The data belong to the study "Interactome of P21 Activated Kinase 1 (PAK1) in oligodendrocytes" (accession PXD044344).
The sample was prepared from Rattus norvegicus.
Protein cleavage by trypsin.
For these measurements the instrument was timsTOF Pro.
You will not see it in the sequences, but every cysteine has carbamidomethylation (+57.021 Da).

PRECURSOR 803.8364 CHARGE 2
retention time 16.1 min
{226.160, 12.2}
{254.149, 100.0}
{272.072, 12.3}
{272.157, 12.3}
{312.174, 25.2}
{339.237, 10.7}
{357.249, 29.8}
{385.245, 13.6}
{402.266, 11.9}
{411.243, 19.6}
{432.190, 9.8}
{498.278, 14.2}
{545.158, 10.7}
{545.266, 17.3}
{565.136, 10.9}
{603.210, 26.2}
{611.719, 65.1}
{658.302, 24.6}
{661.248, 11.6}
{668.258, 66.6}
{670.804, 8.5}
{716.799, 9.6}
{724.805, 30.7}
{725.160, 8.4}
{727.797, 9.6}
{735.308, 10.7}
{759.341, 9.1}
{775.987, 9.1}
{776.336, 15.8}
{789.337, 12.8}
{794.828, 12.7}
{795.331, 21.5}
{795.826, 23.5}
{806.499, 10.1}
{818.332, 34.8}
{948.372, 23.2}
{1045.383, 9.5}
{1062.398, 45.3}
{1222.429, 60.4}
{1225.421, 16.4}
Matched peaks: 312.174 (y2 +HR) | 411.243 (y3 +V) | 498.278 (y4 +S) | 658.302 (y5 +C) | 818.332 (y6 +C) | 1062.398 (y8 +DE) | 1222.429 (y9 +C) | 611.719 (y9++) | 668.258 (y10++ +I) | 724.805 (y11++ +L) | 272.157 (b3 +GTL) | 385.245 (b4 +I) | 545.266 (b5 +C) | 789.337 (b7 +DE) | 1045.383 (y8-NH3) | 603.210 (y9-NH3++) | 254.149 (b3-H2O) | 357.249 (a4) | 794.828 (prec-H2O++) | 795.331 (prec-NH3++) | 565.136 (internal-CDEC) | 795.826 (prec-NH3++ 13C)
Top hit: GTLICDECCSVHR (0.99)
Calculated mass: 1605.6698 Da | Intensity explained: 76% | Cleavages seen: 9 of 12 | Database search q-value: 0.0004 | From protein: ARF GTPase-activating protein GIT2 (Git2, Q66H91) | Order not shown by the fragments: G1-T2, D6-E7, H12-R13